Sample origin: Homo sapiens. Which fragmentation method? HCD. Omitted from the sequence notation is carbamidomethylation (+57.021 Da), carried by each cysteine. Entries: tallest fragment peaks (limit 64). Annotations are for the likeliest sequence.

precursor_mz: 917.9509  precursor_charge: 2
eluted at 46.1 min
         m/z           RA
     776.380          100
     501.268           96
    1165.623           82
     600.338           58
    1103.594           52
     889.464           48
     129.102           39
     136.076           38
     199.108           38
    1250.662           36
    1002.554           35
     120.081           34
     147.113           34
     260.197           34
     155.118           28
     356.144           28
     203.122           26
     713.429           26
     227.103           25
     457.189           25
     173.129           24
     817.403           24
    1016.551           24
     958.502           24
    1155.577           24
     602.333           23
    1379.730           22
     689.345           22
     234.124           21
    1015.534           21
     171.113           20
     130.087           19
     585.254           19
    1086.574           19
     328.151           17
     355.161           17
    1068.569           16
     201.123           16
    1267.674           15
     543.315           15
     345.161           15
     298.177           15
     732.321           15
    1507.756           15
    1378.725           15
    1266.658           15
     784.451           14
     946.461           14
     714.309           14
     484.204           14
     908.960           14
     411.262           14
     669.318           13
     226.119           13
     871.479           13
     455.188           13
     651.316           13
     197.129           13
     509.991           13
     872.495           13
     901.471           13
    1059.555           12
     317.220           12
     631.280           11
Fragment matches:
- 147.11: y(1) +K
- 501.27: y(4) +PQE
- 689.35: y(6) +ST
- 776.38: y(7) +S
- 889.46: y(8) +I
- 1002.55: y(9) +L
- 1103.59: y(10) +T
- 1250.66: y(11) +F
- 1378.73: y(12) +Q
- 1507.76: y(13) +E
- 199.11: b(2) +TP
- 328.15: b(3) +E
- 457.19: b(4) +E
- 585.25: b(5) +Q
- 732.32: b(6) +F
- 946.46: b(8) +TL
- 129.10: y(1)-H2O
- 130.09: y(1)-NH3
- 1086.57: y(10)-NH3
- 714.31: b(6)-H2O
- 171.11: a(2)
- 908.96: precursor-H2O(2+)
- 173.13: internal IS-CO
- 201.12: internal IS
- 226.12: internal PQ
- 227.10: internal PE
- 355.16: internal PQE
- 356.14: internal PEE
- 484.20: internal PEEQ
- 120.08: immonium F
- 1379.73: y(12) 13C
Proposed sequence: TPEEQFTLISSTPQEK
Confidence: high
Chemical formula: C80H127N19O30 | Precursor error: -6.7 ppm | Matched intensity: 56% | Residues the ladder does not order: T1-P2, S11-T12, P13-E15